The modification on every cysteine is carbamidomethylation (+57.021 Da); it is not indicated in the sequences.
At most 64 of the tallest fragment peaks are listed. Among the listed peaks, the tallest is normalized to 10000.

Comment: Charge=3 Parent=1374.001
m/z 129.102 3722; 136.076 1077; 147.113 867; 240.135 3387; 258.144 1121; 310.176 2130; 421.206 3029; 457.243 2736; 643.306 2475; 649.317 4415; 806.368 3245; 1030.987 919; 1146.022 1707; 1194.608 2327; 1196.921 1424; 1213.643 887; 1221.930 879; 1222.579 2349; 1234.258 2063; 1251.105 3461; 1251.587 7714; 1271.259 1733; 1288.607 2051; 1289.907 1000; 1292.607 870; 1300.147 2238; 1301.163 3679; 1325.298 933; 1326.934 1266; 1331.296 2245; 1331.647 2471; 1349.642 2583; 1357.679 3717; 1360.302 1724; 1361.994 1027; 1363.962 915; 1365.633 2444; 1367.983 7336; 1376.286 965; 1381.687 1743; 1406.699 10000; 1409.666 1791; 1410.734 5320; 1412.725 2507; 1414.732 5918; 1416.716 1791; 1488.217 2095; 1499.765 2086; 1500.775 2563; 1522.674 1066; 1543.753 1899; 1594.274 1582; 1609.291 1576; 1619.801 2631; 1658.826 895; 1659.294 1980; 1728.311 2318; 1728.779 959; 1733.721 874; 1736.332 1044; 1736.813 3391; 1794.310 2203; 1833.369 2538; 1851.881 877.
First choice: EKYIDQEELNKTKPIWTRNPDDITQEEYGEFYK
Assignment confidence: 90%
Mods: none
Molecular formula: C185H275N45O62
Explained intensity: 33%
Backbone bonds with an ion: 14 of 32
Source protein: Heat shock protein HSP 90-beta (HSP90AB1, P08238)
Location: 274-306
Species: Homo sapiens
Observed mass: 4118.981 Da
Peak annotations: 1367.983 prec-H2O^3, 649.317 b5, 129.102 y1-H2O, 1357.679 b22^2, 240.135 b2-H2O, 806.368 y6, 421.206 b3, 457.243 y3, 1619.801 b13, 643.306 y5, 1365.633 y22^2, 1300.147 b21^2, 310.176 y2, 1146.022 y18^2, 258.144 b2, 136.076 Y immonium, 1736.332 y28^2, 1733.721 y14, 147.113 y1

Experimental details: Derived from Homo sapiens. Experimental condition: extract: whole proteome; method: triplex SILAC (light/medium/heavy), basic reversed-phase fractionation, Q Exactive; silac mix: light DMSO, medium lenalidomide 1 uM, heavy lenalidomide 10 uM; fraction: 03. Digestion of the proteins employed trypsin. Fragmentation used: HCD.